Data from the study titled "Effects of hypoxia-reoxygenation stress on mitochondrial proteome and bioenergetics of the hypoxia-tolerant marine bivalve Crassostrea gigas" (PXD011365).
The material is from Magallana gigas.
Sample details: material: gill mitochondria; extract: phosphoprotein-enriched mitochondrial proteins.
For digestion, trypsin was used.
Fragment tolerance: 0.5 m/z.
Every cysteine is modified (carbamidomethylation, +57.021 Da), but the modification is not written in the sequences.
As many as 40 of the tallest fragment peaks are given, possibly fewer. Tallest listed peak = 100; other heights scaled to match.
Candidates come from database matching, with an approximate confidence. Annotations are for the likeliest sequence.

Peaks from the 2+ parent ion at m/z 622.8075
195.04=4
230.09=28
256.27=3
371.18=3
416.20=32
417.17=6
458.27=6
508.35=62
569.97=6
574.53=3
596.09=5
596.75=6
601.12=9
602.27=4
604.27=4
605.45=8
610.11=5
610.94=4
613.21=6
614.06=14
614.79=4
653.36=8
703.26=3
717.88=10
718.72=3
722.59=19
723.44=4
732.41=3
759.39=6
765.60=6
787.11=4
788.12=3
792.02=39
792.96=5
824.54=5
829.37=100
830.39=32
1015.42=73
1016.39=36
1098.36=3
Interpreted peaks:
829.37 y7
1015.42 y8
508.35 y8++
1016.39 y8 isotope
830.39 y7 isotope
416.20 b3
230.09 b2
614.06 precursor-H2O++
458.27 y4
759.39 a6
417.17 b3 isotope
732.41 y6
1098.36 b9
Best candidate: TQWPNCPTLK - 99%
Formula: C55H85N15O16S; Precursor mass error: -1.2 ppm; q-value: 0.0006; Precursor neutral mass: 1243.600 Da; Order not shown by the fragments: T1-Q2, N5-C6, P7-L9